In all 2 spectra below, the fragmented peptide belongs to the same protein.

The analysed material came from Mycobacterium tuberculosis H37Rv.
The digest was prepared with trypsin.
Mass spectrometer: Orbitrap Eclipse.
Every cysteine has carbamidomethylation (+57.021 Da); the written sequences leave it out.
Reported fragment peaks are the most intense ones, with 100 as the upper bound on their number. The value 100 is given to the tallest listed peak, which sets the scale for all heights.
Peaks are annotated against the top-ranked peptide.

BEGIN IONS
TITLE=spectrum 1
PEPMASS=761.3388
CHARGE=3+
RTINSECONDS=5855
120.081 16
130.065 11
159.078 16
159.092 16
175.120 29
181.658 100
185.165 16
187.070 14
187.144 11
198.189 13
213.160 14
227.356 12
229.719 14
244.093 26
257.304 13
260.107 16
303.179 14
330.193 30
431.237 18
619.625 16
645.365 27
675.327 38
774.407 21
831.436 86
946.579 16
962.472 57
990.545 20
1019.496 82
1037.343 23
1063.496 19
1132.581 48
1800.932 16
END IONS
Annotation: [(159.078, "a_2"), (175.120, "y_1"), (187.070, "b_2"), (244.093, "b_3"), (260.107, "int. VC"), (303.179, "y_2"), (431.237, "y_3"), (645.365, "y_5"), (774.407, "y_6"), (831.436, "y_7"), (962.472, "y_8"), (1019.496, "y_9"), (1037.343, "b_10"), (1132.581, "y_10")]
Putative peptide: DAGMEVCCGGILGMGETLQQR
ID confidence: near certain

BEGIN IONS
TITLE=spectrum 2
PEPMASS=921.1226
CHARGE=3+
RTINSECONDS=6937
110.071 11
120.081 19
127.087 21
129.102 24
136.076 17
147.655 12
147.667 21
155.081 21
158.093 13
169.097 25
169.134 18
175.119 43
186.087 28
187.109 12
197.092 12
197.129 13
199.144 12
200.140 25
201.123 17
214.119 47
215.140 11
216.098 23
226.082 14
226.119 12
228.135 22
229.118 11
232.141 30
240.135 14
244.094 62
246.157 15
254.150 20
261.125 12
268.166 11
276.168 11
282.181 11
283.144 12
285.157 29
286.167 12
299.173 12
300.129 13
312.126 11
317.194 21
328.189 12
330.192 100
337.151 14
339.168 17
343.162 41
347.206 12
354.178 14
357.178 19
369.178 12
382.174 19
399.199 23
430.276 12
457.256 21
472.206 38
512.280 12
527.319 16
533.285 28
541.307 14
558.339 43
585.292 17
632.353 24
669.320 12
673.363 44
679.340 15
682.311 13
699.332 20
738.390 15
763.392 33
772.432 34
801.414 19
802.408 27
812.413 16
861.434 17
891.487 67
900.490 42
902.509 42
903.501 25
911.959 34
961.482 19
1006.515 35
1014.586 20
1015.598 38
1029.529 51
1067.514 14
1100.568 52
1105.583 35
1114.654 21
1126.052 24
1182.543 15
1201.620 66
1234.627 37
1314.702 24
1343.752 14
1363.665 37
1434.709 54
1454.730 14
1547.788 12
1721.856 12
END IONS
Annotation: [(158.093, "y_1-NH3"), (175.119, "y_1"), (216.098, "a_2"), (226.082, "b_2-H2O"), (244.094, "b_2"), (246.157, "y_2"), (299.173, "int. NIA"), (317.194, "y_3"), (339.168, "int. EIN-H2O"), (343.162, "b_3"), (357.178, "int. EIN"), (430.276, "y_4"), (472.206, "b_4"), (541.307, "y_5-NH3"), (558.339, "y_5"), (585.292, "b_5"), (673.363, "y_6"), (682.311, "b_6-NH3"), (699.332, "b_6"), (772.432, "y_7"), (812.413, "b_7"), (900.490, "y_8"), (1029.529, "y_9"), (1100.568, "y_10"), (1201.620, "y_11"), (1314.702, "y_12")]
Putative peptide: NEVEINIACSLGM(+15.99)LTAEQVDQLAAR
ID confidence: near certain
Probably co-isolated: VNANIGNSAVTSSIAEEVDKMVWATR/3 at m/z 921.47, with b_2 214.119, y_2 276.168, b_3 285.157, y_3 347.206, b_4 399.199, b_5 512.280, y_4 533.285, y_5 632.353, y_6 763.392, y_7 891.487, y_8 1006.515, y_9 1105.583, y_10 1234.627, y_11 1363.665, y_12 1434.709, y_13 1547.788, y_15 1721.856

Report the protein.
Biotin synthase (bioB, P9WPQ7).

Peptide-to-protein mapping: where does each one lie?
NEVEINIACSLGMLTAEQVDQLAAR (153-177), DAGMEVCCGGILGMGETLQQR (214-234).

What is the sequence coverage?
covered=46; length=349 residues; coverage=13%